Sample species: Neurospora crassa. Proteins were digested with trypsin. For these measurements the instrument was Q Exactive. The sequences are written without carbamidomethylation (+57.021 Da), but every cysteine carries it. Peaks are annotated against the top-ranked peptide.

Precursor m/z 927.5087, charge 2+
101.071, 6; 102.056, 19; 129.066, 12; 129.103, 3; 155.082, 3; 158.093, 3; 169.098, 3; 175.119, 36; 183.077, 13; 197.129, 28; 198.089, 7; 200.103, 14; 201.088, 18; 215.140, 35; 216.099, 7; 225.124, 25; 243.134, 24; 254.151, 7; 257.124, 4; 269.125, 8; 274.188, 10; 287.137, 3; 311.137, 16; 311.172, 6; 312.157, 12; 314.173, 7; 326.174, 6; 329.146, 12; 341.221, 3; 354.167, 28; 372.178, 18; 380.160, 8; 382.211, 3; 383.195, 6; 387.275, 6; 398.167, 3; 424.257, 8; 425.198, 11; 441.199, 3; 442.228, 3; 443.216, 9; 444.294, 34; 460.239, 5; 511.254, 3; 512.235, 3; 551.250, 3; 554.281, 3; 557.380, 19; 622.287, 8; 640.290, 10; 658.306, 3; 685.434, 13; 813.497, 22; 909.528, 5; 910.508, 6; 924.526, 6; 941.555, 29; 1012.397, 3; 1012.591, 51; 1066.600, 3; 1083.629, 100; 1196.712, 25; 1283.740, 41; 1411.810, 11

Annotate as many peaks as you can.
1083.629 y10 | 1012.591 y9 | 1283.740 y12 | 175.119 y1 | 215.140 a2 | 444.294 y4 | 941.555 y8 | 354.167 b3-H2O | 225.124 b2-H2O | 1196.712 y11 | 243.134 b2 | 813.497 y7 | 102.056 a1 | 557.380 y5 | 201.088 int EA | 372.178 b3 | 311.137 int EAQ-H2O | 200.103 int AQ | 685.434 y6 | 183.077 int EA-H2O | 329.146 int EAQ | 1411.810 y13 | 274.188 y2 | 640.290 b6-H2O | 443.216 b4 | 269.125 int AQS-H2O | 314.173 int IEA | 198.089 int QS-H2O | 216.099 int QS | 101.071 Q immonium | 924.526 y8-NH3 | 387.275 y3 | 257.124 int QQ | 1066.600 y10-NH3 | 287.137 int AQS | 442.228 int IEAQ | 658.306 b6 | 158.093 y1-NH3

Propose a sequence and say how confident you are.
EIEAQSIAAQQQIGLVR
ID confidence: 0.99
Alternatives: none close

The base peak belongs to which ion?
m/z 1083.629 = y10; the last 10 residues (AAQQQIGLVR), charge 1+.

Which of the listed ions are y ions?
y1, y2, y3, y4, y5, y6, y7, y8, y9, y10, y11, y12 and y13.

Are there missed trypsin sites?
Count: 0.